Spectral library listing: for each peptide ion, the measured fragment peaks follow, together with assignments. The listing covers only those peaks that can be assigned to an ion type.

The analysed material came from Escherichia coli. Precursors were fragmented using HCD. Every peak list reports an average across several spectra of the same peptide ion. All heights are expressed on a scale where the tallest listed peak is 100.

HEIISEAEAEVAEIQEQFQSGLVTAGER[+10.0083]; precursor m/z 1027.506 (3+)
101.071 48 immonium Q
102.055 56 immonium E
110.071 64 immonium H
120.081 98 immonium F
129.066 21 AG internal
185.127 83 y1+
229.118 22 EV internal
242.150 30 IQ internal
267.108 59 b2+
362.181 36 b3-H2O+
380.192 49 b3+
442.227 43 y4+
455.218 25 b8++
490.737 26 b9++
493.276 42 b4+
543.275 100 y5+
642.343 49 y6+
709.349 31 b6+
780.387 42 b7+
812.448 54 y8+
899.480 74 y9+
909.429 51 b8+
980.466 39 b9+
1109.509 64 b10+
1174.606 42 y11+
Probability correct: 0.99